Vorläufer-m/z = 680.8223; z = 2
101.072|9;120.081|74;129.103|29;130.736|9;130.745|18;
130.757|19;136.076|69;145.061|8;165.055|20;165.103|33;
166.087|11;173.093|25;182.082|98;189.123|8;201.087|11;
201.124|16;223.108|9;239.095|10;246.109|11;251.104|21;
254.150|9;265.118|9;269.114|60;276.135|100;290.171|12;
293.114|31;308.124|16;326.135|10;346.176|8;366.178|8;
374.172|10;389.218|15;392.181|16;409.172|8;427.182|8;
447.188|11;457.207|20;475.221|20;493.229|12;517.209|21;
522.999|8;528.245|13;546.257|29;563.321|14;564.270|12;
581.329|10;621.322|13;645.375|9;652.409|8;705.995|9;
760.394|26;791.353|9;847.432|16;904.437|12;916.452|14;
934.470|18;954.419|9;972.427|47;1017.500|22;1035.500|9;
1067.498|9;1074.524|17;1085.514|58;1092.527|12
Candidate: FQIKQDSSTGSY
Confidence in the match: 0.99
Also possible: n/a
Modifications: none | Backbone bonds with an ion: 9 of 11 | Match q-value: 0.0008 | Residues the ladder does not order: F1-Q2, K4-Q5
Peak annotations: {"101.072": "imm Q", "120.081": "imm F", "136.076": "imm Y", "145.061": "int. GS", "182.082": "y1", "246.109": "int. STG", "251.104": "y2-H2O", "269.114": "y2", "276.135": "b2", "308.124": "y3-H2O", "326.135": "y3", "389.218": "b3", "409.172": "y4-H2O", "427.182": "y4", "645.375": "b5", "760.394": "b6", "847.432": "b7", "916.452": "b8-H2O", "934.470": "b8", "954.419": "y9-H2O", "972.427": "y9", "1017.500": "b9-H2O", "1035.500": "b9", "1067.498": "y10-H2O", "1074.524": "b10-H2O", "1085.514": "y10", "1092.527": "b10"}

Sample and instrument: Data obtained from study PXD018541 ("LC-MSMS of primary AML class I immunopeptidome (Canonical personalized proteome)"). The origin of the sample is Homo sapiens. About 98 million thawed leukemic blasts were snap-frozen. MHC class I peptides were immunopurified and analysed by label-free LC-MS/MS on a Q Exactive HF, mostly in two technical replicates per sample. No protease step here; the peptides were measured undigested. The mass spectrometer was Q Exactive HF.